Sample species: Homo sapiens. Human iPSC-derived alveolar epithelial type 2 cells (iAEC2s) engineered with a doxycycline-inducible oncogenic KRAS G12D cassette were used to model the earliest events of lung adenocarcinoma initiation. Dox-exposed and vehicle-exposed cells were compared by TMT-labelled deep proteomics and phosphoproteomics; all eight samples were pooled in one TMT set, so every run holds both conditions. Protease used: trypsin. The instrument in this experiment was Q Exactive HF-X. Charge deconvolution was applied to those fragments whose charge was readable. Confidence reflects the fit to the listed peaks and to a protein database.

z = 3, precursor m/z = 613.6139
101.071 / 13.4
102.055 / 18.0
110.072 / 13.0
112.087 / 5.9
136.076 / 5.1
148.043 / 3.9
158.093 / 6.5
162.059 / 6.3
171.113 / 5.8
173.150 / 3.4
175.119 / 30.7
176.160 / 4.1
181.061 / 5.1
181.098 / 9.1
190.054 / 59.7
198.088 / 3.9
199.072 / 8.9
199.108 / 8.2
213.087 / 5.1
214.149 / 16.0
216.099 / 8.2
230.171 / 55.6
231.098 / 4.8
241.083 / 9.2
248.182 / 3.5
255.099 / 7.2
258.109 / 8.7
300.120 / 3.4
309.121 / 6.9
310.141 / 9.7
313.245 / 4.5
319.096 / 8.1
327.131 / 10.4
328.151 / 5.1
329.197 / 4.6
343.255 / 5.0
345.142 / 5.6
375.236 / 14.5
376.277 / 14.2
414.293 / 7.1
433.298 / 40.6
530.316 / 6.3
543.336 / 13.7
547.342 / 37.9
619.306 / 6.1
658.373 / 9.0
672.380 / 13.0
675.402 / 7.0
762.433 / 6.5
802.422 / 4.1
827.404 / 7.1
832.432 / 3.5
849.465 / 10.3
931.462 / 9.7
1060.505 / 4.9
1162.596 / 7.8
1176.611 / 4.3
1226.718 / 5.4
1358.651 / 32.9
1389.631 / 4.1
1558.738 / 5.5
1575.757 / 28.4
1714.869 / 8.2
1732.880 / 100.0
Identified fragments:
m/z 376.277: y(1)+ +K[+229.1629]
m/z 433.298: y(2)+ +G
m/z 547.342: y(3)+ +N
m/z 675.402: y(4)+ +Q
m/z 762.433: y(5)+ +S
m/z 849.465: y(6)+ +S
m/z 1176.611: y(9)+ +PTE
m/z 190.054: b(1)+ +[+42.0106]-M[+15.9949]
m/z 319.096: b(2)+ +E
m/z 530.316: y(3)-NH3+
m/z 658.373: y(4)-NH3+
m/z 832.432: y(6)-NH3+
m/z 255.099: b(2)-CH4SO+
m/z 162.059: a(1)+
m/z 310.141: internal-EPT-H2O
m/z 327.131: internal-ESQ-H2O
m/z 328.151: internal-EPT
m/z 345.142: internal-ESQ
m/z 101.071: immonium Q
m/z 102.055: immonium E
m/z 230.171: tag ion
Ranked matches:
1. [+42.0106]-M[+15.9949]ESQEPTESSQNGK[+229.1629], 0.99
Theoretical neutral mass: 1837.8203 Da
Intensity explained: 42%
Bond coverage: 9 of 13
Source protein: ADP-sugar pyrophosphatase (NUDT5, Q9UKK9)
Protein positions: 1-14